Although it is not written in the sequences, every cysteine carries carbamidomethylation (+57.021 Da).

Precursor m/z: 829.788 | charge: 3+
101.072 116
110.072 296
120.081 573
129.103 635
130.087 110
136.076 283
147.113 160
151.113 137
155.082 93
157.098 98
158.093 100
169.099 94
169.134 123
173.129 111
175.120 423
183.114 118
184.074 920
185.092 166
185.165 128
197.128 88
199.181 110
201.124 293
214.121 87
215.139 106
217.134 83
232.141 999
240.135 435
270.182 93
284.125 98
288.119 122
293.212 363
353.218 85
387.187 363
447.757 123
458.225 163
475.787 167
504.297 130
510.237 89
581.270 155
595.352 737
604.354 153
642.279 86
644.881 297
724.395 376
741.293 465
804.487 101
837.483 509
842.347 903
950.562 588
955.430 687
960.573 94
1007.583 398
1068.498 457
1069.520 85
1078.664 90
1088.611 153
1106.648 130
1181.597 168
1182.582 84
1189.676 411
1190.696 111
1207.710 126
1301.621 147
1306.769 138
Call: RIPIDELLGVTVILLTCAYDGR (confidence 0.90)
PTMs: only the fixed ones
Monoisotopic mass: 2486.3567 Da
Explained intensity: 65%
Organism: Neurospora crassa
Observed mass: 2486.342 Da
Peak labels:
| m/z | ion |
|---|---|
| 175.120 | y1 |
| 232.141 | y2 |
| 510.237 | y4 |
| 581.270 | y5 |
| 741.293 | y6 |
| 842.347 | y7 |
| 955.430 | y8 |
| 1068.498 | y9 |
| 1181.597 | y10 |
| 595.352 | b5 |
| 724.395 | b6 |
| 837.483 | b7 |
| 950.562 | b8 |
| 475.787 | b8²⁺ |
| 1007.583 | b9 |
| 504.297 | b9²⁺ |
| 1106.648 | b10 |
| 1207.710 | b11 |
| 604.354 | b11²⁺ |
| 1306.769 | b12 |
| 158.093 | y1-NH3 |
| 1189.676 | b11-H2O |
| 1190.696 | b11-NH3 |
| 644.881 | b12-H2O²⁺ |
| 1078.664 | a10 |
| 129.103 | int GV-CO |
| 157.098 | int GV |
| 173.129 | int VT-CO |
| 183.114 | int VT-H2O |
| 197.128 | int LT-H2O |
| 201.124 | int VT |
| 215.139 | int LT |
| 270.182 | int LGV |
| 136.076 | imm Y |

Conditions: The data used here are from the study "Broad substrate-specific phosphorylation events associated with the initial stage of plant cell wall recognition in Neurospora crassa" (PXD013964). Origin (species): Neurospora crassa. Experimental condition: strain: FGSC 2489; genotype: wild type; medium: Vogel's salts, pre-grown on 2% sucrose; treatment: D-xylose; dose: 2 mM; time: 2 minute. Cleaved with trypsin. The mass spectrometer used for acquisition was Q Exactive.